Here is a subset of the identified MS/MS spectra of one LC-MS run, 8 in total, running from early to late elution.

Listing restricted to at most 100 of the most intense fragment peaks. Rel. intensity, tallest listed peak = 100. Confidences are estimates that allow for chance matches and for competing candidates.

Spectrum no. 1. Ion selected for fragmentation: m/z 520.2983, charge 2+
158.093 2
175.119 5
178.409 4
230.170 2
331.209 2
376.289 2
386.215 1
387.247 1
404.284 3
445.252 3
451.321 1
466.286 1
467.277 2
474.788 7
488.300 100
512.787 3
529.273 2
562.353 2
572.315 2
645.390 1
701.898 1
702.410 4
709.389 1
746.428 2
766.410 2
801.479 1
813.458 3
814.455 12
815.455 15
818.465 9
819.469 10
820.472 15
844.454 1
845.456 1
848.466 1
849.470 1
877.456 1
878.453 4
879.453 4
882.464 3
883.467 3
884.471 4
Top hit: (tmtpro)-VTGM(ox)GVR
Confidence in the match: good
Bond coverage: 5 of 6 | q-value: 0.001 | Organism: Homo sapiens | Neutral mass: 1038.582 Da | Residues whose order the peaks leave open: T2-G3
Fragment matches: 158.09 = y1-NH3, 175.12 = y1, 331.21 = y3, 376.29 = a1, 404.28 = b1, 488.30 = precursor-CH4SO++, 562.35 = b3, 572.32 = y6-CH4SO, 645.39 = b4-CH4SO, 702.41 = b5-CH4SO, 709.39 = b4, 766.41 = b5, 801.48 = b6-CH4SO

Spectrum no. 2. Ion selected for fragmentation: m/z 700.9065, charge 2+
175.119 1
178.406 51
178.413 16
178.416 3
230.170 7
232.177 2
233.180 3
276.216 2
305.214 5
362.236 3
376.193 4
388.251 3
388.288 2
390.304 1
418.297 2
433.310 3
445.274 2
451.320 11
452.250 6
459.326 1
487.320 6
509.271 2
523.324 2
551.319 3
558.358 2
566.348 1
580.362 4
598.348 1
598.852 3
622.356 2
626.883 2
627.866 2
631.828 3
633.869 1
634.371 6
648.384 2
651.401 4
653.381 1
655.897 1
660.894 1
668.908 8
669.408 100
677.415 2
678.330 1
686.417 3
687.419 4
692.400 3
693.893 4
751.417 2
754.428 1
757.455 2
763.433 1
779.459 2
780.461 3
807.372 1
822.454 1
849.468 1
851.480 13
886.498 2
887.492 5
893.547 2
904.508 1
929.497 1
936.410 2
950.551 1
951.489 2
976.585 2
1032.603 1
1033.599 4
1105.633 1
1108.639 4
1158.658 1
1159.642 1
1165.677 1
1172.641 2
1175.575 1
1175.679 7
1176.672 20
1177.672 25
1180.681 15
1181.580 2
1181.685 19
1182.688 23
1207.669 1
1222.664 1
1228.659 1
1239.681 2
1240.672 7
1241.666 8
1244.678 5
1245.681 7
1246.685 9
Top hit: (tmtpro)-GM(ox)LQAEK(tmtpro)
Confidence in the match: good
Bond coverage: 6 of 6 | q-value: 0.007 | Neutral mass: 1399.798 Da | Residues whose order the peaks leave open: none
Fragment matches: 305.21 = cleaved tag, 362.24 = b1, 433.31 = y1-H2O, 445.27 = b2-CH4SO, 451.32 = y1, 509.27 = b2, 558.36 = b3-CH4SO, 580.36 = y2, 622.36 = b3, 634.37 = y3-NH3, 651.40 = y3, 668.91 = precursor-CH4SO++, 686.42 = b4-CH4SO, 692.40 = precursor-NH3++, 757.46 = b5-CH4SO, 779.46 = y4, 886.50 = b6-CH4SO

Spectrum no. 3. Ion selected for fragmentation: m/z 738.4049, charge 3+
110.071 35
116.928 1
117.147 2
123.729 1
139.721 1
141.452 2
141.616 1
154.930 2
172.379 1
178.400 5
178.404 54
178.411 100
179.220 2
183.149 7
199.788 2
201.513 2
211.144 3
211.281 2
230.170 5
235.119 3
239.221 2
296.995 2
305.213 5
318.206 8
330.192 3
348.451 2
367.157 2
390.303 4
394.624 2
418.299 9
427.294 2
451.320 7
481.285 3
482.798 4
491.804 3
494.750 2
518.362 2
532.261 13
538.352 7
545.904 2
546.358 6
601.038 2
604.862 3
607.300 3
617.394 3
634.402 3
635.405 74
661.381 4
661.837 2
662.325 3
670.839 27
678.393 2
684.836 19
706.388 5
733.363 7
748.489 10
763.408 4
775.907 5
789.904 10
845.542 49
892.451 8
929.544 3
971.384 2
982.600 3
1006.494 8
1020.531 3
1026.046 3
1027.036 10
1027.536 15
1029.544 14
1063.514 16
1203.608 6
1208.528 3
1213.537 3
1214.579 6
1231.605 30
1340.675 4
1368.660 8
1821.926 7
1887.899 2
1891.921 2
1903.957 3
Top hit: (tmtpro)-LQC(cam)GENGPAHPLPSK(tmtpro)
Confidence in the match: firm
Bond coverage: 13 of 14 | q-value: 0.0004 | Organism: Homo sapiens | Neutral mass: 2212.193 Da | Residues whose order the peaks leave open: P8-A9
Fragment matches: 110.07 = Imm-H, 183.15 = int. PL-CO, 211.14 = int. PL, 235.12 = int. HP, 305.21 = cleaved tag, 318.21 = y3++, 390.30 = a1, 418.30 = b1, 451.32 = y1, 482.80 = y6-H2O++, 491.80 = y6++, 518.36 = a2, 538.35 = y2, 546.36 = b2, 617.39 = y3-H2O, 635.41 = y3, 661.38 = y10++, 678.39 = a3, 684.84 = b10++, 706.39 = b3, 733.36 = b11++, 748.49 = y4, 763.41 = b4, 789.90 = b12++, 845.54 = y5, 892.45 = b5, 982.60 = y6, 1006.49 = b6, 1063.51 = b7, 1203.61 = a9, 1214.58 = b9-NH3, 1231.61 = b9, 1340.68 = a10, 1368.66 = b10

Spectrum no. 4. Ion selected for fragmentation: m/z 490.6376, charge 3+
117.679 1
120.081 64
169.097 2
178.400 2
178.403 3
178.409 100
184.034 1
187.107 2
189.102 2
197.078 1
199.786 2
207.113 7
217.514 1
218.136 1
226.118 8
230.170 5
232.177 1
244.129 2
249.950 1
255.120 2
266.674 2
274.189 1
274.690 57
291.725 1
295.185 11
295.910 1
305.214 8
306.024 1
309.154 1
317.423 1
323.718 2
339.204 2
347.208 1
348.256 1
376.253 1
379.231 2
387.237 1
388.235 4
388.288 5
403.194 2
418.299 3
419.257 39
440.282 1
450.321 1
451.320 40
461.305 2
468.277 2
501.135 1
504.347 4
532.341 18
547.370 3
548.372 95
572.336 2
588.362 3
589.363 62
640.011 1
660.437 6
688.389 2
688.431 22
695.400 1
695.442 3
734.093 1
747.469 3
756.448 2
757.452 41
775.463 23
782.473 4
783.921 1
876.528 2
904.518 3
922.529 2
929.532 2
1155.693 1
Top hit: (tmtpro)-NLGVSFPK(tmtpro)
Confidence in the match: firm
Bond coverage: 7 of 7 | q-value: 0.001 | Organism: Homo sapiens | Neutral mass: 1468.891 Da | Residues whose order the peaks leave open: none
Fragment matches: 120.08 = Imm-F, 169.10 = int. VS-H2O, 187.11 = int. VS, 226.12 = int. GVS-H2O, 244.13 = int. GVS, 274.69 = y2++, 305.21 = cleaved tag, 419.26 = b1, 451.32 = y1, 504.35 = a2, 532.34 = b2, 548.37 = y2, 572.34 = b3-NH3, 589.36 = b3, 660.44 = a4, 688.43 = b4, 695.44 = y3, 747.47 = a5, 757.45 = b5-H2O, 775.46 = b5, 782.47 = y4, 904.52 = b6-H2O, 922.53 = b6

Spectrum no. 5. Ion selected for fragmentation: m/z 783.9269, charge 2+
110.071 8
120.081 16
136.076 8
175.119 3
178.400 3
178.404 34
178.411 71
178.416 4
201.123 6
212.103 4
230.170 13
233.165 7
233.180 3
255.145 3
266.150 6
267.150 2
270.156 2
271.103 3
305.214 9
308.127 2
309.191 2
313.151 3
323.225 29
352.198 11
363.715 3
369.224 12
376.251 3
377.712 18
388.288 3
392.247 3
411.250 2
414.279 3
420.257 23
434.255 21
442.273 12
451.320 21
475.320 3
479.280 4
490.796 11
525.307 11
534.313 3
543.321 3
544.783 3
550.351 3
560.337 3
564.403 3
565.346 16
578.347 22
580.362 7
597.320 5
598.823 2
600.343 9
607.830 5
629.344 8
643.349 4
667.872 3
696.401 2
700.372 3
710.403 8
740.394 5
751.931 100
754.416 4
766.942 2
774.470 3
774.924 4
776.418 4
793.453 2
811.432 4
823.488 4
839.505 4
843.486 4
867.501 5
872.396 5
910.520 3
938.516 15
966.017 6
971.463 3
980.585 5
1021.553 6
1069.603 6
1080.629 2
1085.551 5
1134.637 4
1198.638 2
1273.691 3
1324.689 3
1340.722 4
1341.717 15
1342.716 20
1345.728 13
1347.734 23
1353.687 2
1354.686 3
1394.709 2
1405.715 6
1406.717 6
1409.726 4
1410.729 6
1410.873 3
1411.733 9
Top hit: (tmtpro)-EYLLDM(ox)IPPR
Confidence in the match: good
Bond coverage: 8 of 9 | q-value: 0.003 | Neutral mass: 1565.839 Da | Residues whose order the peaks leave open: none
Fragment matches: 136.08 = Imm-Y, 175.12 = y1, 255.15 = y2-NH3, 305.21 = cleaved tag, 352.20 = y3-NH3, 369.22 = y3, 434.26 = b1, 565.35 = y5-CH4SO, 597.32 = b2, 629.34 = y5, 710.40 = b3, 751.93 = precursor-CH4SO++, 774.92 = precursor-H2O++, 793.45 = y7-CH4SO, 823.49 = b4, 910.52 = a5, 938.52 = b5, 1021.55 = b6-CH4SO, 1069.60 = y9-CH4SO, 1085.55 = b6, 1134.64 = b7-CH4SO, 1198.64 = b7

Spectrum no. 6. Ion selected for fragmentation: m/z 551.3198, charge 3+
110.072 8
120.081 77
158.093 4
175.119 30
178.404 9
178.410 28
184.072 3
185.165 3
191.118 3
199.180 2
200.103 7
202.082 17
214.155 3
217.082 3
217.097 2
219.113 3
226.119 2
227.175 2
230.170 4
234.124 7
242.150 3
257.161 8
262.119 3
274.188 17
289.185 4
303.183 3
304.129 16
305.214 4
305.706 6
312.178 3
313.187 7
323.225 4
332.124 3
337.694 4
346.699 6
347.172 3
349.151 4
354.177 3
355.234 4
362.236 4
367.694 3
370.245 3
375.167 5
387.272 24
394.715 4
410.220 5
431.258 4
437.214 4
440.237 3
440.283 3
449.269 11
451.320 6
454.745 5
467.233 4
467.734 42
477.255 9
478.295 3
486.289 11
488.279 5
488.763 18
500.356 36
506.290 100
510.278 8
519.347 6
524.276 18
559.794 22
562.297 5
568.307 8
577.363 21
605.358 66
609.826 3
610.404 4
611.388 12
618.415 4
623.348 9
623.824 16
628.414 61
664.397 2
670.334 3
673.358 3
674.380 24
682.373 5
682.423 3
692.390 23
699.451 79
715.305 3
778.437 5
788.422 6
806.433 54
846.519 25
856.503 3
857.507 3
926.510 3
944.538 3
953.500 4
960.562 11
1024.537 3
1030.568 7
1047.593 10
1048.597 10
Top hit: (tmtpro)-GSGVSNFAQLIVR
Confidence in the match: firm
Bond coverage: 12 of 12 | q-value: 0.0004 | Organism: Homo sapiens | Neutral mass: 1650.938 Da | Residues whose order the peaks leave open: none
Fragment matches: 120.08 = Imm-F, 158.09 = y1-NH3, 175.12 = y1, 184.07 = int. SN-H2O, 191.12 = int. FA-CO, 199.18 = int. LI-CO, 200.10 = int. AQ, 202.08 = int. SN, 214.16 = int. QL-CO, 219.11 = int. FA, 227.18 = int. LI, 234.12 = int. NF-CO, 242.15 = int. QL, 257.16 = y2-NH3, 262.12 = int. NF, 274.19 = y2, 305.21 = cleaved tag, 313.19 = int. AQL, 347.17 = int. FAQ, 349.15 = int. SNF, 355.23 = int. QLI, 362.24 = b1, 370.25 = y3-NH3, 387.27 = y3, 431.26 = b2-H2O, 449.27 = b2, 478.30 = a3, 488.28 = b3-H2O, 500.36 = y4, 506.29 = b3, 577.36 = a4, 605.36 = b4, 611.39 = y5-NH3, 628.41 = y5, 664.40 = a5, 674.38 = b5-H2O, 682.42 = y6-NH3, 692.39 = b5, 699.45 = y6, 778.44 = a6, 788.42 = b6-H2O, 806.43 = b6, 846.52 = y7, 953.50 = b7, 960.56 = y8, 1024.54 = b8, 1030.57 = y9-NH3, 1047.59 = y9, 1048.60 = y9 M+1

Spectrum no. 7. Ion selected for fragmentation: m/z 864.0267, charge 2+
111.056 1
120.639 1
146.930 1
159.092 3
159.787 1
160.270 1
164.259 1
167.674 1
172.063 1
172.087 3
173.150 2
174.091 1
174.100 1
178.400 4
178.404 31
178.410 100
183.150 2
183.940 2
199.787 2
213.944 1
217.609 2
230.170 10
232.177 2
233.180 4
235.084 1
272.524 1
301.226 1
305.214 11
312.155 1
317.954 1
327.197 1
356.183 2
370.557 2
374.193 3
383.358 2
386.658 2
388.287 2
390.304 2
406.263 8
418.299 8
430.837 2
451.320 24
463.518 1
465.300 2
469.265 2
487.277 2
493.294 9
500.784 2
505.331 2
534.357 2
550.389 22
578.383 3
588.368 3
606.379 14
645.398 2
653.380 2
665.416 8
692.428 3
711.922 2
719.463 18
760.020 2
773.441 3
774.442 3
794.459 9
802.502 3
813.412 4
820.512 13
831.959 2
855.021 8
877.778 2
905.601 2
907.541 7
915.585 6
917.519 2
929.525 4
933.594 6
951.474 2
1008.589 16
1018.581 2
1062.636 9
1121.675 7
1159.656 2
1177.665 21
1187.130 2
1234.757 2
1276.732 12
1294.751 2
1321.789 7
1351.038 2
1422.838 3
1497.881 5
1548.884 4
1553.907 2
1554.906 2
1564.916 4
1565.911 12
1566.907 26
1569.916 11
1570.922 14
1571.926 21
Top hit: (tmtpro)-TSLLTLEDVK(tmtpro)
Confidence in the match: firm
Bond coverage: 9 of 9 | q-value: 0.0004 | Organism: Homo sapiens | Neutral mass: 1726.039 Da | Residues whose order the peaks leave open: none
Fragment matches: 305.21 = cleaved tag, 406.26 = b1, 451.32 = y1, 465.30 = a2, 493.29 = b2, 550.39 = y2, 578.38 = a3, 588.37 = b3-H2O, 606.38 = b3, 665.42 = y3, 719.46 = b4, 794.46 = y4, 802.50 = b5-H2O, 820.51 = b5, 855.02 = precursor-H2O++, 905.60 = a6, 907.54 = y5, 915.59 = b6-H2O, 933.59 = b6, 1008.59 = y6, 1062.64 = b7, 1121.68 = y7, 1159.66 = b8-H2O, 1177.67 = b8, 1234.76 = y8, 1276.73 = b9, 1321.79 = y9

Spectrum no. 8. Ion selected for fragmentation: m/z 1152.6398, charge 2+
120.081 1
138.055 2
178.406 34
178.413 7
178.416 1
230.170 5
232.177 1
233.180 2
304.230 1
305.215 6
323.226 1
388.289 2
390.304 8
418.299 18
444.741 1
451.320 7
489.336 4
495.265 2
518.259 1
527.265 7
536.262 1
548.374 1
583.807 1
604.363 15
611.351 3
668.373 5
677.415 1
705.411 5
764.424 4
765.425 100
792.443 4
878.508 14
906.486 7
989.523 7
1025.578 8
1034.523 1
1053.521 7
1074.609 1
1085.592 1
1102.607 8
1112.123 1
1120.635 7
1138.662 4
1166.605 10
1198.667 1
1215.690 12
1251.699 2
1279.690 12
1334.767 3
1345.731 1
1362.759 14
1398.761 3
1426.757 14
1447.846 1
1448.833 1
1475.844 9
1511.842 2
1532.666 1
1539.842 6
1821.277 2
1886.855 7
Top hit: (tmtpro)-IADTSNM(ox)LLFIPGC(cam)K(tmtpro)
Confidence in the match: good
Bond coverage: 14 of 14 | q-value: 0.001 | Organism: Homo sapiens | Neutral mass: 2303.265 Da | Residues whose order the peaks leave open: none
Fragment matches: 120.08 = Imm-F, 305.22 = cleaved tag, 390.30 = a1, 418.30 = b1, 451.32 = y1, 489.34 = b2, 604.36 = b3, 611.35 = y2, 668.37 = y3, 677.42 = a4, 705.41 = b4, 765.43 = y4, 792.44 = b5, 878.51 = y5, 906.49 = b6, 989.52 = b7-CH4SO, 1025.58 = y6, 1053.52 = b7, 1102.61 = b8-CH4SO, 1120.64 = precursor-CH4SO++, 1138.66 = y7, 1166.61 = b8, 1215.69 = b9-CH4SO, 1251.70 = a9, 1279.69 = b9, 1362.76 = b10-CH4SO, 1398.76 = a10, 1426.76 = b10, 1448.83 = y10-CH4SO, 1475.84 = b11-CH4SO, 1511.84 = a11, 1539.84 = b11

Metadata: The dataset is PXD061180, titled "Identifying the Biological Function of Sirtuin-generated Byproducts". The biological source of the sample is Homo sapiens. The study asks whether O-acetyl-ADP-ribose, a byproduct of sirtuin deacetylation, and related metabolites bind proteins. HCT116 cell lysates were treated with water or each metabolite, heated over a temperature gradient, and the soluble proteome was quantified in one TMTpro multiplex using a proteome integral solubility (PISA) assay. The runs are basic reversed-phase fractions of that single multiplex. Proteins were subjected to digestion with trypsin. Instrument: Orbitrap Fusion Lumos (fragmentation by HCD).